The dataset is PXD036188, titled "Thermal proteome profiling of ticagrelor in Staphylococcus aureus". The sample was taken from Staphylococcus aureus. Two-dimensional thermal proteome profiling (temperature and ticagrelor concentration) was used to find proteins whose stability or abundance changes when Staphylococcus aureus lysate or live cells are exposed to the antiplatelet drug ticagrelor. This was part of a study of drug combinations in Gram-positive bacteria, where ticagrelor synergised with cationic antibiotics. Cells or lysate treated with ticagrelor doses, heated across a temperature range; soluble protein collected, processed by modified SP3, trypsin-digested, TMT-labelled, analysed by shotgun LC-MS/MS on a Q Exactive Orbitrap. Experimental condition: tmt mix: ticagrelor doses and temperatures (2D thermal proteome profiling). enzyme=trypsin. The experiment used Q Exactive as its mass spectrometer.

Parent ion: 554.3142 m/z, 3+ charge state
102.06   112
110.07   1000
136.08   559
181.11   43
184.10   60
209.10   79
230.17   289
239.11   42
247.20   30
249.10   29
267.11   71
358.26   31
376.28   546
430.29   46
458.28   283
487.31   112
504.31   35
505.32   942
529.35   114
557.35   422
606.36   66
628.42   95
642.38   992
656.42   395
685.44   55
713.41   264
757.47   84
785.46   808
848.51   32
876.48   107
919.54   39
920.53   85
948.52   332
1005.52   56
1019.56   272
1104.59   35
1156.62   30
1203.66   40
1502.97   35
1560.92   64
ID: (+229.16)-K(+100.02)VVEYAHEK(+229.16) (probable)
Calculated mass: 1659.9238 Da; Mass error: -1.8 ppm; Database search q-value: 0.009; Source protein: Fructose-bisphosphate aldolase (fba, P67477); Residues: 122-130; Species: Staphylococcus aureus; Observed mass: 1659.921 Da
Peak annotations: 102.06 (imm(E)); 110.07 (imm(H)); 136.08 (imm(Y)); 181.11 (internal AH-CO); 209.10 (internal AH); 230.17 (intact tag); 239.11 (internal HE-CO); 249.10 (internal HE-H2O); 267.11 (internal HE); 358.26 (y1-H2O); 376.28 (y1); 430.29 (a1); 458.28 (b1); 487.31 (y2-H2O); 505.32 (y2); 529.35 (a2); 557.35 (b2); 628.42 (a3); 642.38 (y3); 656.42 (b3); 713.41 (y4); 757.47 (a4); 785.46 (b4); 876.48 (y5); 920.53 (a5); 948.52 (b5); 1005.52 (y6); 1019.56 (b6); 1104.59 (y7); 1156.62 (b7); 1203.66 (y8)